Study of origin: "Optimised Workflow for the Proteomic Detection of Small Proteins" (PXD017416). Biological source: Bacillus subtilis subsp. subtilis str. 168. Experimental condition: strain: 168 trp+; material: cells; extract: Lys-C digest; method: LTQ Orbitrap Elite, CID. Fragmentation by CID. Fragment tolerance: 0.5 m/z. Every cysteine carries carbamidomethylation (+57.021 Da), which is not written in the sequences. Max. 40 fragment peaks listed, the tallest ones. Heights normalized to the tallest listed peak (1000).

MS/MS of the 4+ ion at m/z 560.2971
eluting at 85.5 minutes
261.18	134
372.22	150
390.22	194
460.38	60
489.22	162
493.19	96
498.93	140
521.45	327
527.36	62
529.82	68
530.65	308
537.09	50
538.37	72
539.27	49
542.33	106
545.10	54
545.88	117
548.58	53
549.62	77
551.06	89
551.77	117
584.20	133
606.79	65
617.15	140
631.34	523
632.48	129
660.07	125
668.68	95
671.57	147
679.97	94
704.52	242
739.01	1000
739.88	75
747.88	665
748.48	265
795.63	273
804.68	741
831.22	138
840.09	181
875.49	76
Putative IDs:
  DLRLISCHLGNGASIAAVEGGK - 90%
Mods: only the fixed ones
Chemical formula: C94H160N30O31S
Theoretical neutral mass: 2237.1586 Da
Intensity explained: 66%
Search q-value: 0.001
From protein: Acetate kinase (ackA, P37877)
Location: 199-220
Protein's organism: Bacillus subtilis
Neutral mass: 2237.159 Da
Order not shown by the fragments: D1-A13, G20-K22
Assigned peaks:
261.18	y(3)
372.22	y(4)-H2O
390.22	y(4)
489.22	y(5)
542.33	y(6)-H2O
584.20	b(17)+++
617.15	b(18)+++
631.34	y(7)
632.48	y(7) iso1
660.07	b(12)-H2O++ or b(19)+++
704.52	b(13)++
739.01	b(14)-H2O++
747.88	b(14)++
795.63	b(15)-H2O++
804.68	b(15)++
840.09	b(16)++
875.49	b(17)++